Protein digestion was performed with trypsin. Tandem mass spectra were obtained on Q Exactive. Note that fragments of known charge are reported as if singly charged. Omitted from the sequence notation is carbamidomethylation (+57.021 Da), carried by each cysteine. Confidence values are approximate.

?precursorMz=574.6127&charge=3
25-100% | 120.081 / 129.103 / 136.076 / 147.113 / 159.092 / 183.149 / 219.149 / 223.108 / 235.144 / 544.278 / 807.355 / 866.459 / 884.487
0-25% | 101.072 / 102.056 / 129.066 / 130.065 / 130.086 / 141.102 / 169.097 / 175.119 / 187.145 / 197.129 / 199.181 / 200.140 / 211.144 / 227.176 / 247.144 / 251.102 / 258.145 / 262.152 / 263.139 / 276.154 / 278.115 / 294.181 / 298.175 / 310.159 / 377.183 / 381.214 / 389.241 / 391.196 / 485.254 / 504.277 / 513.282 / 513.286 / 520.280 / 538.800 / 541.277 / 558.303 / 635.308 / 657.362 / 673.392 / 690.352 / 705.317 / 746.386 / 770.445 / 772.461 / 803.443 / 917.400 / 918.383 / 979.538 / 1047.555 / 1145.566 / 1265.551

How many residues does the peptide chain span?
Its length is 15 residues.

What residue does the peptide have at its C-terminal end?
Lysine, written K.

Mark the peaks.
120.081 is immonium F, 219.149 is a2, 807.355 is y7, 129.103 is y1-H2O, 159.092 is immonium W, 147.113 is y1, 520.280 is y4, 635.308 is y5, 541.277 is internal PISGW, 101.072 is immonium Q, 130.086 is y1-NH3, 1265.551 is y11, 276.154 is y2, 247.144 is b2, 389.241 is y3, 258.145 is y2-H2O, 102.056 is immonium E, 298.175 is internal PIS, 918.383 is y8-NH3, 917.400 is y8-H2O

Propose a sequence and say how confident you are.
{"FVPISGWQGDN[Deamidated]MIEK": 0.99}

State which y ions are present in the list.
y1, y2, y3, y4, y5, y7 and y11.

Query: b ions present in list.
b2.

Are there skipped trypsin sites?
None.

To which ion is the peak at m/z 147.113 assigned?
m/z 147.113: y1, the last residue (K), charge 1+.